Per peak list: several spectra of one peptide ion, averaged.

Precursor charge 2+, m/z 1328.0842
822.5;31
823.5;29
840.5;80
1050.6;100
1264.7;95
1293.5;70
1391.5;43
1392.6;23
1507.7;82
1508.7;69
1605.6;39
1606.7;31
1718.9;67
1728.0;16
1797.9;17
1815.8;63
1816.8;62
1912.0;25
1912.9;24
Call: KNEYGTFPITINEGYS(+79.97)DNVGDNK
Certainty: medium, 70%
Also possible: KNEYGTFPITINEGY(+79.97)SDNVGDNK (very low, 20%)
Too few site-determining ions to place the modification firmly.
Peak annotations for the leading candidate:
822.5;31 [b7-18]
823.5;29 [?]
840.5;80 [b7]
1050.6;100 [b9]
1264.7;95 [b11]
1293.5;70 [y12-98]
1391.5;43 [y12]
1392.6;23 [y12 M+1]
1507.7;82 [b13 or y14-98]
1508.7;69 [?]
1605.6;39 [y14]
1606.7;31 [y14 M+1]
1718.9;67 [y15]
1728.0;16 [b15]
1797.9;17 [y16-18]
1815.8;63 [y16]
1816.8;62 [y16 M+1]
1912.0;25 [b17-98]
1912.9;24 [b17-98 M+1]

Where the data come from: The sample was taken from Plasmodium falciparum. Dissociation method: CID. MS2 resolution: low (0.5 m/z tolerance).